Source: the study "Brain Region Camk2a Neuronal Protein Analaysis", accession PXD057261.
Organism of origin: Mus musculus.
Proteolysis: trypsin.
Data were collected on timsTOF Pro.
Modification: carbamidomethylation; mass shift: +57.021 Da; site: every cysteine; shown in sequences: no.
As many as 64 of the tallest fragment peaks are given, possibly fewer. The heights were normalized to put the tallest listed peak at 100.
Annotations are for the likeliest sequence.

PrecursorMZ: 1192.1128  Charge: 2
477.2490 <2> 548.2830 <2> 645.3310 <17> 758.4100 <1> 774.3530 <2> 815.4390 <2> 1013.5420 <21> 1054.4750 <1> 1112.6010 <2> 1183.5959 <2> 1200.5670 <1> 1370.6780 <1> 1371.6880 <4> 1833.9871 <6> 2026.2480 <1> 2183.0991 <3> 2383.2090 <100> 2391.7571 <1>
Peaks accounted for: y4 at 477.2490, y5 at 548.2830, y6 at 645.3310, y7 at 758.4100, y8 at 815.4390, y10 at 1013.5420, y11 at 1112.6010, y21 at 2183.0991, b7 at 774.3530, b11 at 1200.5670, b13 at 1370.6780, prec-NH3++ at 1183.5959, prec at 2383.2090
Best candidate: VTTSCPQQGLQAVPTGIPASSQR
Probability correct: 90%
Lower-ranked matches: none in contention
Modified residues: only the fixed ones
Formula: C99H167N31O35S
Intensity explained: 92%
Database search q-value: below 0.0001
Observed mass: 2382.211 Da
Order not shown by the fragments: V1-T2, T3-Q7, Q8-Q11, P14-T15, S20-R23